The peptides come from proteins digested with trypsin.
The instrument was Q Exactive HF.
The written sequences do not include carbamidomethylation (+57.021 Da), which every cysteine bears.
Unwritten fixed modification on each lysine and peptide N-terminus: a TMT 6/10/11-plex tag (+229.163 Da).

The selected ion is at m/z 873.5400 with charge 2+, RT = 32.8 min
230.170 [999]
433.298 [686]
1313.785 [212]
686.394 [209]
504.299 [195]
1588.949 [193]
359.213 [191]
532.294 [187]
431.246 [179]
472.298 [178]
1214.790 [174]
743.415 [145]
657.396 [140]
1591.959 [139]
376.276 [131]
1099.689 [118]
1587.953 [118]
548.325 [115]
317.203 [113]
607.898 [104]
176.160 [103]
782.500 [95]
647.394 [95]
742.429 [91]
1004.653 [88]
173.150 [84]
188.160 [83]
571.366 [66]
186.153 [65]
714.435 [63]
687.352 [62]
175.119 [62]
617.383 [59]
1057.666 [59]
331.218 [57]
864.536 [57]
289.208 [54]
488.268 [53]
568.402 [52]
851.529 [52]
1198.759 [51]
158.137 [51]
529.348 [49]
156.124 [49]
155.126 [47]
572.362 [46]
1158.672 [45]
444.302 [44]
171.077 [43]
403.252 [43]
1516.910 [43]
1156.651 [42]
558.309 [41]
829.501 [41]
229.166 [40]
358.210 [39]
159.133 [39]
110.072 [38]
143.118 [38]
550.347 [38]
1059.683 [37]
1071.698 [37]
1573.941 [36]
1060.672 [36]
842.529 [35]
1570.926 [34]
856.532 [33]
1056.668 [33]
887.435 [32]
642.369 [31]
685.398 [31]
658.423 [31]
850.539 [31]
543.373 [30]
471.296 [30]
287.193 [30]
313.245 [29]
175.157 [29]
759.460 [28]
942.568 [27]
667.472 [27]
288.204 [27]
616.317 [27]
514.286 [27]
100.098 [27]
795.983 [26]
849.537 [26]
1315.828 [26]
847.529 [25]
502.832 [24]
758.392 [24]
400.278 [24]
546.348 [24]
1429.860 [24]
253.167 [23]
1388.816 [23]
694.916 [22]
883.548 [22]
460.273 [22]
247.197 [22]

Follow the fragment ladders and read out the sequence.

Taking the precursor at m/z 873.5400 with its charge of 2+, we get a neutral mass of 1745.065 Da.

Reading from the C-terminal end, the y series starts at water plus a proton (19.018):
y1 376.276: +357.258 = K(+229.16)
y2 433.298: +57.022 = G
y3 548.325: +115.027 = D
y4 647.394: +99.069 = V
y5 1004.653: +357.259 = K(+229.16)
y7 1214.790: +210.137 = a gap that fits L/I + P (order open)
y8 1315.828: +101.038 = T
Delta (MH+ - last y): 430.24 = a gap that fits N + S, after taking off the terminal +229.16 (order open)

Starting from a proton (1.007), the b series reads from the N-terminus:
b1 317.203: +316.196 = S with the terminal +229.16
b2 431.246: +114.043 = N
b3 532.294: +101.048 = T
b5 742.429: +210.135 = a gap that fits L/I + P (order open)
b6 1099.689: +357.260 = K(+229.16)
b7 1198.759: +99.070 = V
b8 1313.785: +115.026 = D
Subtract the last b ion from the whole peptide (MH+, less water): 414.28 = a gap that fits G + K(+229.16) (order open)

From these steps alone: SNT[gap 210.135]KVDGK.

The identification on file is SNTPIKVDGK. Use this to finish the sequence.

Gap 210.135 -> PI (210.137)
Whole peptide: calculated 1745.066 Da, measured 1745.065.

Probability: 99%
Annotation: {"y(1)": 376.276, "y(2)": 433.298, "y(3)": 548.325, "y(4)": 647.394, "y(5)": 1004.653, "y(5)++": 502.832, "y(7)": 1214.790, "y(7)++": 607.898, "y(8)": 1315.828, "y(8)++": 658.423, "b(1)": 317.203, "b(2)": 431.246, "b(3)": 532.294, "b(5)": 742.429, "b(6)": 1099.689, "b(6)++": 550.347, "b(7)": 1198.759, "b(8)": 1313.785, "b(8)++": 657.396, "b(3)-H2O": 514.286, "a(1)": 289.208, "a(2)": 403.252, "a(3)": 504.299, "a(5)": 714.435, "a(6)": 1071.698, "precursor-H2O++": 864.536, "int PIK": 568.402, "int KVD": 572.362, "int PIKV": 667.472, "int PIKVD": 782.500, "tag ion": 230.170}